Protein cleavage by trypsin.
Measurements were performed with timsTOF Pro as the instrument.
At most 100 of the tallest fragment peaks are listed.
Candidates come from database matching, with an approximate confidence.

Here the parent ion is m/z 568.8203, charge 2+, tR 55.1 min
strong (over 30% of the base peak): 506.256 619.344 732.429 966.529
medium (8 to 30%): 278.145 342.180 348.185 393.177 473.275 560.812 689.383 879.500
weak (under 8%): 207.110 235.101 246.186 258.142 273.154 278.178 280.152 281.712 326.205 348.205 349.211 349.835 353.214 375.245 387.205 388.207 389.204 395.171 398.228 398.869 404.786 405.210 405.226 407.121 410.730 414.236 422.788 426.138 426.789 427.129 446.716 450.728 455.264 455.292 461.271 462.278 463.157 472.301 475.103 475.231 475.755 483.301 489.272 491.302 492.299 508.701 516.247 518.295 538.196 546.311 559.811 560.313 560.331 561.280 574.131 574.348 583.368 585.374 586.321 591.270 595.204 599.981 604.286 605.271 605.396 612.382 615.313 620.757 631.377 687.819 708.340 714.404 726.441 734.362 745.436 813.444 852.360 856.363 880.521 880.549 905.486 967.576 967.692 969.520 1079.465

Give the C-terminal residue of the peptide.
K (lysine).

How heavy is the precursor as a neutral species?
1135.626 Da = 2 × (m/z − 1.00728).

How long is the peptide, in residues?
Residue count: 10.

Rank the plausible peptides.
GISFLLIDMK
Estimated confidence: very strong
Alternatives: none in contention

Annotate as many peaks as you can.
y3 393.177, y4 506.256, y5 619.344, y6 732.429, y7 879.500, y8 966.529, b3 258.142, b4 405.210, b5 518.295, b6 631.377, b4-H2O 387.205, b7-H2O 726.441, precursor-H2O++ 559.811, precursor-NH3++ 560.313, internal ISFL 461.271

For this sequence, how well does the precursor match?
Using the theoretical m/z of 568.8228, one obtains an error of -4.5 ppm.

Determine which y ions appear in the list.
y3, y4, y5, y6, y7 and y8.

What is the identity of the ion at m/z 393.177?
Ion y3 is the peak at m/z 393.177: the last 3 residues (DMK), charge 1+.